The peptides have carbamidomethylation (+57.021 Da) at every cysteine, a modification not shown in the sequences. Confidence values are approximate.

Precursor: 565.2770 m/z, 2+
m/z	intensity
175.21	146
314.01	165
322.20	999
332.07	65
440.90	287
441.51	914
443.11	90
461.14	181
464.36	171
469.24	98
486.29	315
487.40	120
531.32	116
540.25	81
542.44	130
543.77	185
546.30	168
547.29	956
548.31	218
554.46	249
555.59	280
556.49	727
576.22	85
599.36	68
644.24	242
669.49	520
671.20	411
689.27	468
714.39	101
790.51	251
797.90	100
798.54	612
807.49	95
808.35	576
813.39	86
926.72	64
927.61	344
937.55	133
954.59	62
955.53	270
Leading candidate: DSEEDILFR(+6) - 99%
Calculated monoisotopic mass: 1128.5394 Da | Precursor error: -0.0 ppm | Explained intensity: 42% | Organism: Saccharomyces cerevisiae | Neutral mass: 1128.539 Da | Order taken from the database: D1-S2, L7-R9
Annotation:
175.21	146	a2
314.01	165	b3-H2O
322.20	999	unknown
332.07	65	b3
440.90	287	unknown
441.51	914	y3
443.11	90	b4-H2O
461.14	181	b4
464.36	171	y7(2+)
469.24	98	unknown
486.29	315	unknown
487.40	120	unknown
531.32	116	unknown
540.25	81	unknown
542.44	130	unknown
543.77	185	unknown
546.30	168	unknown
547.29	956	unknown
548.31	218	unknown
554.46	249	y4
555.59	280	unknown
556.49	727	p-H2O(2+)
576.22	85	b5
599.36	68	unknown
644.24	242	unknown
669.49	520	y5
671.20	411	unknown
689.27	468	b6
714.39	101	unknown
790.51	251	unknown
797.90	100	unknown
798.54	612	y6
807.49	95	unknown
808.35	576	unknown
813.39	86	unknown
926.72	64	unknown
927.61	344	y7
937.55	133	unknown
954.59	62	unknown
955.53	270	unknown

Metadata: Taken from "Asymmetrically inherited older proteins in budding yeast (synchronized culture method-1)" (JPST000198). Source species: Saccharomyces cerevisiae. Recorded for this sample: material: daughter cells; treatment: alpha-factor synchronization; time: one cell cycle after G1 release; fraction: fraction 1. Protein cleavage by trypsin. The peptides were measured on LTQ Orbitrap. Fragment m/z values are accurate only to about 0.5.